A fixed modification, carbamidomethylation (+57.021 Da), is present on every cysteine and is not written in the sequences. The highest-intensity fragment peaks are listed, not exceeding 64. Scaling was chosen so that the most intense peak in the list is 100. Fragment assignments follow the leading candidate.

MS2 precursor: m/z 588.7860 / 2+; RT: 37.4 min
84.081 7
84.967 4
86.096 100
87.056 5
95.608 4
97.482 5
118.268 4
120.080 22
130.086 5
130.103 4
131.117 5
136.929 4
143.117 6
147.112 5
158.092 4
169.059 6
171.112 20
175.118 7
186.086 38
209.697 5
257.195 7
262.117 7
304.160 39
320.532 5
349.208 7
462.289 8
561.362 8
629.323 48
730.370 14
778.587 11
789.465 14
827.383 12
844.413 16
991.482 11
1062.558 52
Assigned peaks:
- 175.12: y1+
- 304.16: y2+
- 629.32: y5+
- 730.37: y6+
- 844.41: y7+
- 991.48: y8+
- 186.09: b2+
- 827.38: y7-NH3+
- 169.06: b2-NH3+
- 158.09: a2+
- 262.12: int. NF
- 86.10: L/I immonium
- 87.06: N immonium
- 120.08: F immonium
Best hit: ANFNTPLDER
Est. probability: 99%
Formula: C50H77N15O18
Intensity explained: 63%
Cleavages seen: 6 of 9
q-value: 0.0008
Precursor neutral mass: 1175.557 Da
Order taken from the database: A1-N2, P6-D8

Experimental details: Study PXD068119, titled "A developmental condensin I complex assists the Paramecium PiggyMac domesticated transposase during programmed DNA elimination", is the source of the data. Organism of origin: Paramecium tetraurelia. Protease: trypsin. Instrument: timsTOF Pro 2.